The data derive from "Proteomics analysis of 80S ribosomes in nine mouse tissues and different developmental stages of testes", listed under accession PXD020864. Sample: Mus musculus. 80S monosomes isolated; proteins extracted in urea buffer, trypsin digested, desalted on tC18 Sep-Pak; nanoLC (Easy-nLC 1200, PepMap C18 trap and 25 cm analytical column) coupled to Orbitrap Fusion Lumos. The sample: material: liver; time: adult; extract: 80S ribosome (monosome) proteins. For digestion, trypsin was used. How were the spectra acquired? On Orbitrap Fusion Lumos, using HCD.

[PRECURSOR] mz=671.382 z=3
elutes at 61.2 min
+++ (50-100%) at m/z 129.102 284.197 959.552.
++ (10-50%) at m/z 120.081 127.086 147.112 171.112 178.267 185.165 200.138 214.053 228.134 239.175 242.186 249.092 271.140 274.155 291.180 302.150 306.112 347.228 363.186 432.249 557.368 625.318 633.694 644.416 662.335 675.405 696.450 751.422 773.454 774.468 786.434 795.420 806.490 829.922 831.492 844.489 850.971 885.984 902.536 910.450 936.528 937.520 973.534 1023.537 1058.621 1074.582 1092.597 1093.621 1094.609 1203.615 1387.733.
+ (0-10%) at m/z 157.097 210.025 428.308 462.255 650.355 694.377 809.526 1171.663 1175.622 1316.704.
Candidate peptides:
1. LKAQALAIETEAELERVK: 99%
PTMs: none; Chemical formula: C88H154N24O29; Calculated monoisotopic mass: 2011.1314 Da; Share of listed intensity explained: 25%; Bonds covered: 12 of 17; From protein: Major vault protein (Mvp, Q9EQK5); Organism: Mus musculus; Neutral mass: 2011.124 Da; Order not fixed by the main ion series: A3-Q4, A5-L6, L14-V17
Peak annotations: [(129.102, "y1-18"), (147.112, "y1"), (242.186, "b2"), (633.694, "y17^3"), (644.416, "y5"), (694.377, "y12^2"), (696.450, "b7"), (773.454, "y6"), (786.434, "y14^2"), (809.526, "b8"), (844.489, "y7"), (885.984, "y16^2"), (973.534, "y8"), (1074.582, "y9"), (1203.615, "y10"), (1316.704, "y11"), (1387.733, "y12")]
Probably co-isolated: VAIVGAGVSGLASIK, charge 2, m/z 671.41; its peaks: b2 171.112, b3 284.197, y3 347.228, y7 675.405, y8 774.468, y9 831.492, y10 902.536, y11 959.552, y12 1058.621